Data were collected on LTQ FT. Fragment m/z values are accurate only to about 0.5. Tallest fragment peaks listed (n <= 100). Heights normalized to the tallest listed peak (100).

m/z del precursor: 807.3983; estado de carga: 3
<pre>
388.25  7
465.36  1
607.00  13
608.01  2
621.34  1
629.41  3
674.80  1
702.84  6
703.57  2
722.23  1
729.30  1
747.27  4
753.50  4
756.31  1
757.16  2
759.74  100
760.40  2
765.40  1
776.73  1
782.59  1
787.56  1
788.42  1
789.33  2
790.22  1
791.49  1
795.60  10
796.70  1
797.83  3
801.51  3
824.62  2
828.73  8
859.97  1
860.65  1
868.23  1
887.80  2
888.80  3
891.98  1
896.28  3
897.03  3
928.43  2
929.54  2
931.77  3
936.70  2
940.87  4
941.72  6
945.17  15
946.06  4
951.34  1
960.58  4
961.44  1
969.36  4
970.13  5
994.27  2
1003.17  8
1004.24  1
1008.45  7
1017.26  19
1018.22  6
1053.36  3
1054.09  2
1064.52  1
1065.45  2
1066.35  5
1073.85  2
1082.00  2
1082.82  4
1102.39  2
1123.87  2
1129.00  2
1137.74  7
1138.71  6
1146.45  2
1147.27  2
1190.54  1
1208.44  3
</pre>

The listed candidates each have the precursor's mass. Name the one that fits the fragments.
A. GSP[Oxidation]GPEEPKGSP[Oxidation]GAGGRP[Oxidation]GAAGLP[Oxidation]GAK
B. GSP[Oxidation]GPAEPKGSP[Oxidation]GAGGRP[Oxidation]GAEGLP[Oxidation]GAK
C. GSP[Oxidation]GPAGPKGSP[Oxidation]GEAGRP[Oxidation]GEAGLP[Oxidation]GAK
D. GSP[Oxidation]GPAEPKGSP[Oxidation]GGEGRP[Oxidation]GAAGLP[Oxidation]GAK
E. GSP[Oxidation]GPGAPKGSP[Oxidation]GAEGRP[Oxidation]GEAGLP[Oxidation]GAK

C
A count of matched b and y ions gives 15 for A, 13 for B, 22 for C, 17 for D and 19 for E.

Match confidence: probable
Could also be: GSPGP[Oxidation]AGPKGSP[Oxidation]GEAGRP[Oxidation]GEAGLP[Oxidation]GAK (outside chance)
Peak assignments, taking the likeliest candidate: 388.25 [y4] | 607.00 [y13++] | 629.41 [y7] | 759.74 [y25+++] | 828.73 [y18++] | 928.43 [y10] | 929.54 [y10 isotope] | 1017.26 [b23++] | 1082.00 [y24++] | 1137.74 [b26++] | 1208.44 [b14]